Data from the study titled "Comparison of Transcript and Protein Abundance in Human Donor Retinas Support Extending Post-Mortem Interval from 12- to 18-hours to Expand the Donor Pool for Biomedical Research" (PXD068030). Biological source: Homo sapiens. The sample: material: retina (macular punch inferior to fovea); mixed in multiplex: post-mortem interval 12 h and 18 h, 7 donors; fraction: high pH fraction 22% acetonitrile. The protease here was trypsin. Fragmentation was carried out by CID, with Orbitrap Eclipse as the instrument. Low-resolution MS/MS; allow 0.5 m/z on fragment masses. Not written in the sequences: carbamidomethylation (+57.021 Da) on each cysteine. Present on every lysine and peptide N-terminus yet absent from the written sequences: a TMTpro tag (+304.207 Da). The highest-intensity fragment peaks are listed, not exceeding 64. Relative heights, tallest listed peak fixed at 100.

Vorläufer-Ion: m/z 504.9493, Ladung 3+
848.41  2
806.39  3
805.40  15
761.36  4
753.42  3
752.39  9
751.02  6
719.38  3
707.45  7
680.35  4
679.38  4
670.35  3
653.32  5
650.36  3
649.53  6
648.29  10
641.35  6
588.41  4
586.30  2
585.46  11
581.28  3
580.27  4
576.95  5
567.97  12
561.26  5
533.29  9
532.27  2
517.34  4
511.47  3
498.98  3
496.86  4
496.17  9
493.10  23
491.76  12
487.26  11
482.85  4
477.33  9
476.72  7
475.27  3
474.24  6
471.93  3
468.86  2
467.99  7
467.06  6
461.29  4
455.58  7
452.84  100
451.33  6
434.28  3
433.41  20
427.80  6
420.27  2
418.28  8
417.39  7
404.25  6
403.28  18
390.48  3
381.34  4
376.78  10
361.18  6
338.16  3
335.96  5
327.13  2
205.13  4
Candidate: QGYVLSSIEGR [strong, 90%]
Molecular formula: C60[13C]7H110N16[15N]2O21 | Error: -0.5 ppm | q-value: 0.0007 | Taxon: Homo sapiens | Measured neutral mass: 1511.826 Da
Labelled peaks: 361.18 y3 +EGR, 474.24 y4 +I, 561.26 y5 +S, 648.29 y6 +S, 761.36 y7 +L, 653.32 b3 +QGY, 752.39 b4 +V, 376.78 b4^2, 567.97 b8-H2O^2, 433.41 b5^2 or b1, 753.42 b4+i